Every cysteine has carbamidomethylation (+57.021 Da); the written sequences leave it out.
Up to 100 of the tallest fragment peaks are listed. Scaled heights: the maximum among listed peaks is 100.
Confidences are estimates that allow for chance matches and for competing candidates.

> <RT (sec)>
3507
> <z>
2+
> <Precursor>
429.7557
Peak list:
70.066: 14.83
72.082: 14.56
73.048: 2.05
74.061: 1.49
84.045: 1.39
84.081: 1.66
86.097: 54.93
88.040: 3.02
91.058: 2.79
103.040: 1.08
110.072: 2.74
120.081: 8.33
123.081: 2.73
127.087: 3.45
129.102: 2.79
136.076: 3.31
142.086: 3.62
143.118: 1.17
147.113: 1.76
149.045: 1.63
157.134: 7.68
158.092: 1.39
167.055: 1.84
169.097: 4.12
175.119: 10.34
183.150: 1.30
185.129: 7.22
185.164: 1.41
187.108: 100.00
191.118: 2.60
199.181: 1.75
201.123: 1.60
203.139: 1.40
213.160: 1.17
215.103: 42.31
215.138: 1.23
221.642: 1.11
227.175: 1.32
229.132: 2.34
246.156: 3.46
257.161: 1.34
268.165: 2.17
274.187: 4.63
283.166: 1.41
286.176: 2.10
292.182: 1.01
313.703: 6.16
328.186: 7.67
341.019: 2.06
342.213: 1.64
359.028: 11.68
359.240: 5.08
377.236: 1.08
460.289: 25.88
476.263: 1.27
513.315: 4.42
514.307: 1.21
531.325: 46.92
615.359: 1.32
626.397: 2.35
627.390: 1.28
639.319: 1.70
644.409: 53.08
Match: DVLATLAR
Assignment confidence: 95%
Not ruled out: none in contention
Mods: none; Calculated monoisotopic mass: 857.4971 Da; Precursor mass error: -0.3 ppm; Share of listed intensity explained: 80%; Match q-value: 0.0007; Order taken from the database: D1-V2
Peak annotations: 175.119 -> y1 +R | 246.156 -> y2 +A | 359.240 -> y3 +L | 460.289 -> y4 +T | 531.325 -> y5 +A | 644.409 -> y6 +L | 215.103 -> b2 +DV | 328.186 -> b3 +L | 158.092 -> y1-NH3 | 229.132 -> y2-NH3 | 342.213 -> y3-NH3 | 221.642 -> y4-H2O 2+ | 513.315 -> y5-H2O | 257.161 -> y5-H2O 2+ | 626.397 -> y6-H2O | 313.703 -> y6-H2O 2+ | 88.040 -> a1 | 187.108 -> a2 | 157.134 -> int. LA-CO | 185.129 -> int. LA | 185.164 -> int. VL-CO | 213.160 -> int. VL | 215.138 -> int. TL | 268.165 -> int. LAT-H2O | 286.176 -> int. LAT | 72.082 -> Imm-V | 74.061 -> Imm-T | 86.097 -> Imm-L/I

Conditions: Organism of origin: Methylocystis hydrogenophila. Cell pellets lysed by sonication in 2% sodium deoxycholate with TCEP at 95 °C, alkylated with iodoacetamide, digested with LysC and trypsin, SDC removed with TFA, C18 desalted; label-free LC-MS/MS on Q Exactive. Sample conditions: strain: SC2; material: cells. Digestion: trypsin. MS/MS acquired on Q Exactive.